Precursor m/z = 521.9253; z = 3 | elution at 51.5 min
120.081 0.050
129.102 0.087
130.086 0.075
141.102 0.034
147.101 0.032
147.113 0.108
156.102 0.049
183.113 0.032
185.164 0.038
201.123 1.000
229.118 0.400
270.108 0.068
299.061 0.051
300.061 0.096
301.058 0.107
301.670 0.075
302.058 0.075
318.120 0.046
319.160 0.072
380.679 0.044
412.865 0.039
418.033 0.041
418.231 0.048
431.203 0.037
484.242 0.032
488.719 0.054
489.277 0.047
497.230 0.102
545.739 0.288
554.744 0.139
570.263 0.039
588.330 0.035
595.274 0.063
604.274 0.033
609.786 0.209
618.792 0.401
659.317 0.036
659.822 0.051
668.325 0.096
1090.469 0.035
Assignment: DIVPGDIVEVAVGDK, carrying a calcium ion in place of two protons (+37.947 Da) at an undetermined site
Posterior probability: 0.90
Ions assigned: 129.102 is y1-H2O, 130.086 is y1-NH3, 147.113 is y1, 201.123 is a2, 229.118 is b2, 319.160 is y3, 412.865 is y12^3, 418.231 is y4, 570.263 is y11^2, 588.330 is y6, 609.786 is y12-H2O^2, 618.792 is y12^2, 659.317 is y13-H2O^2, 659.822 is y13-H2O^2 iso1, 668.325 is y13^2

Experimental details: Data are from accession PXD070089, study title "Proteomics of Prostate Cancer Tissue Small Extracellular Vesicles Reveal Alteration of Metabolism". Biological source: Mus musculus. The sample: material: prostate tissue small extracellular vesicles; extract: ultracentrifugation with iodixanol density cushion. Cleavage enzyme: trypsin. The mass spectrometer used was Q Exactive HF, with HCD as the fragmentation method.